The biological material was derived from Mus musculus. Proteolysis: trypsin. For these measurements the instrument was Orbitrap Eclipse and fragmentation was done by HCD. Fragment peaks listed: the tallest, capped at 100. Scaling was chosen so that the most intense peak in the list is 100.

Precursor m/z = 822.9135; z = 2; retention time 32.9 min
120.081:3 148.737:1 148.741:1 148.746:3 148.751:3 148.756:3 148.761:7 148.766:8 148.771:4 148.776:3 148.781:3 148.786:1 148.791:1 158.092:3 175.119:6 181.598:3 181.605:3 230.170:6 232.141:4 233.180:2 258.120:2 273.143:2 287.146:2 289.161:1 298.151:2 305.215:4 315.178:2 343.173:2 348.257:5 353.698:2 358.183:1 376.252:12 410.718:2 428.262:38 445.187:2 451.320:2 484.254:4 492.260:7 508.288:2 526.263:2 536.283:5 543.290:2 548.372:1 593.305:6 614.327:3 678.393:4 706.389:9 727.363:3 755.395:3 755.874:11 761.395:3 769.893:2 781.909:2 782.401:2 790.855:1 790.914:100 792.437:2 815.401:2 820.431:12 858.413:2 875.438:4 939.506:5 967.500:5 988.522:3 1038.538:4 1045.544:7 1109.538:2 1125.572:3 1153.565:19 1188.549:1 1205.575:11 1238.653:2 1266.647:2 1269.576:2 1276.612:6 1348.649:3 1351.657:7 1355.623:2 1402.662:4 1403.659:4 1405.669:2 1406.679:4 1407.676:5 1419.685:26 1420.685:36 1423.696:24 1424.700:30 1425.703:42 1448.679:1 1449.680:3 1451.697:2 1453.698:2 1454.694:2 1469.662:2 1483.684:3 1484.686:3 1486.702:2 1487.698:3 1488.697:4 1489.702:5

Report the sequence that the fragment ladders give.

The neutral mass of the precursor (m/z 822.9135, 2+) is 1643.812 Da.

Beginning at water plus a proton (19.018), read the y ions from the C-terminus:
y1 175.119: +156.101 = R
y2 232.141: +57.022 = G
y4 492.260: +260.119 = a gap that fits L/I + M(+15.99), or P + Y (order open)
y? 1109.538: +617.278 = a stretch of undetermined residues
y? 1269.576: +160.038 = C(+57.02)
The whole peptide (MH+) lies 375.24 above the last y ion, matching A with the terminal +304.21

b series read N-terminus first; origin at a proton (1.007):
b1 376.252: +375.245 = A with the terminal +304.21
b2 536.283: +160.031 = C(+57.02)
b3 593.305: +57.022 = G
b4 706.389: +113.084 = L/I
b5 820.431: +114.042 = N
b6 967.500: +147.069 = F
b7 1038.538: +71.038 = A
b8 1153.565: +115.027 = D
b9 1266.647: +113.082 = L/I
Gap between the last b ion and the whole peptide (MH+, less water): 360.16 = a stretch of undetermined residues

Given the precursor mass, the b ion at 1266.647 and the y ion at 232.141 break bonds that are 147.04 apart: M(+15.99)

The peptide in the match is [+304.2071]-AC[+57.0215]GLNFADLM[+15.9949]GR, at 1643.808 Da by calculation. These steps cannot tell L from I.

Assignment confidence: 99%
Fragment ions:
ion	m/z
y1 +R	175.119
y2 +G	232.141
y4 +LM[+15.9949]	492.260
y10	1109.538
y11 +C[+57.0215]	1269.576
b1 +[+304.2071]-A	376.252
b2 +C[+57.0215]	536.283
b3 +G	593.305
b4 +L	706.389
b5 +N	820.431
b6 +F	967.500
b7 +A	1038.538
b8 +D	1153.565
b9 +L	1266.647
y1-NH3	158.092
y3-CH4SO	315.178
y4-CH4SO	428.262
y5-CH4SO	543.290
y6-CH4SO	614.327
y7-CH4SO	761.395
y8-CH4SO	875.438
y9-CH4SO	988.522
y10-CH4SO	1045.544
y11-CH4SO	1205.575
a1	348.257
a2	508.288
a4	678.393
a5	792.437
a6	939.506
a8	1125.572
a9	1238.653
p-CH4SO^2	790.914
imm F	120.081
cleaved tag	305.215